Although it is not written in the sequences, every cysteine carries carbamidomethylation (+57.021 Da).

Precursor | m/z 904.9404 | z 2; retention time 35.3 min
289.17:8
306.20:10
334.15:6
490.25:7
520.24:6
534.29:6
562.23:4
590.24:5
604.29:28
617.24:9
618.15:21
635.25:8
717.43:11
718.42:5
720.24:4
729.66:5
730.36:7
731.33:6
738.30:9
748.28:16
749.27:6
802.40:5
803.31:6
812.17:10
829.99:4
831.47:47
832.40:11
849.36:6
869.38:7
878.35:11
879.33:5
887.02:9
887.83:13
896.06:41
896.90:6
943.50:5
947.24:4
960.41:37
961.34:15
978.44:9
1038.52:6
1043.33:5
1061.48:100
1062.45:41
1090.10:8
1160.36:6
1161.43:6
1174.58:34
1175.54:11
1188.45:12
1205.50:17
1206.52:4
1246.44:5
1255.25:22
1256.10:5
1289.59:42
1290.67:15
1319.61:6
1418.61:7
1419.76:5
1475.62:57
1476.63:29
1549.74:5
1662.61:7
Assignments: y4+ = 490.25 | y5+ = 604.29 | y6+ = 717.43 | y7+ = 831.47 | y8+ = 960.41 | y9+ = 1061.48 | y10+ = 1174.58 | y11+ = 1289.59 | y12+ = 1418.61 | y13+ = 1475.62 | y13++ = 738.30 | y14++ = 812.17 | b2+ = 334.15 | b4+ = 520.24 | b5+ = 635.25 | b6+ = 748.28 | b7+ = 849.36 | b8+ = 978.44 | b10+ = 1205.50 | b11+ = 1319.61 | b13+ = 1549.74 | b14+ = 1662.61 | y8-NH3+ = 943.50 | b5-H2O+ = 617.24 | b5-NH3+ = 618.15 | b6-H2O+ = 730.36 | b10-NH3+ = 1188.45 | a2+ = 306.20 | a6+ = 720.24 | precursor-H2O++ = 896.06 | y6+ isotope = 718.42 | b6+ isotope = 749.27 | y7+ isotope = 832.40 | y8+ isotope = 961.34 | y9+ isotope = 1062.45 | y10+ isotope = 1175.54 | b10+ isotope = 1206.52 | y11+ isotope = 1290.67 | y12+ isotope = 1419.76 | y13+ isotope = 1476.63
Rank 1: WFGEDITENINTELK
Reliability: 99%
Other candidates: n/a
Modifications: none; Chemical formula: C81H121N19O28; Calculated monoisotopic mass: 1807.8628 Da; Explained intensity: 81%; Observed mass: 1807.866 Da

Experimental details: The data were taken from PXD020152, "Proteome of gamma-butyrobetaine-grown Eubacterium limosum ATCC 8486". The biological source of the sample is Eubacterium limosum. Sample details: strain: ATCC 8486; genome: CP019962.1; material: cells; treatment: gamma-butyrobetaine as growth substrate; dose: 50 mM; medium: defined anaerobic low salt medium. The protein sample was treated with trypsin for digestion. Run on Orbitrap Fusion. Low-resolution MS/MS; allow 0.5 m/z on fragment masses.